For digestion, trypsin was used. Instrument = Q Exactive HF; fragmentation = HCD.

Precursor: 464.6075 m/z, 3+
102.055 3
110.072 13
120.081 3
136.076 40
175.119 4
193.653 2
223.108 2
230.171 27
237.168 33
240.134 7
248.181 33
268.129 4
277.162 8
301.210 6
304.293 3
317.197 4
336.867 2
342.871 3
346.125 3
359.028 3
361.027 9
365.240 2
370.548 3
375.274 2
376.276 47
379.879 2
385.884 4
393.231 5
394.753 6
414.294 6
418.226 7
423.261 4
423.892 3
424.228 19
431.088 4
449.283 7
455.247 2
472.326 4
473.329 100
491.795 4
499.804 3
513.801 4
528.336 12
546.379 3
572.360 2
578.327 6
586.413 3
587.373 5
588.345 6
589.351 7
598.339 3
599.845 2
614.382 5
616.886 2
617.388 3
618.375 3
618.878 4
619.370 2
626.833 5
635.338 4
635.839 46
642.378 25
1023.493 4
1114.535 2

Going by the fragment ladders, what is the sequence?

The neutral mass of the precursor (m/z 464.6075, 3+) is 1390.801 Da.

Reading from the C-terminal end, the y series starts at water plus a proton (19.018):
y1 376.276: +357.258 = K(+229.16)
y2 473.329: +97.053 = P
y3 587.373: +114.044 = N
Intact peptide (MH+) less the final y ion: 804.43 = an unresolved gap

The b ladder begins at 1.007 (a proton) and is read from the N-terminus:
b1 301.210: +300.203 = A with the terminal +229.16
b2 414.294: +113.084 = L/I
b3 528.336: +114.042 = N
b4 642.378: +114.042 = N

From b 642.378, y 587.373 and the neutral mass: 163.06 = Y

The matched peptide reads (tmt)-AINNYNPK(tmt) and has a calculated mass of 1390.797 Da. The ladders do not distinguish L from I.

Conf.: very high, 99%
Peak labels:
136.076,Y immonium
230.171,cleaved tag
237.168,y2++
301.210,b1
376.276,y1
414.294,b2
424.228,y5-NH3++
473.329,y2
528.336,b3
587.373,y3
614.382,a4
642.378,b4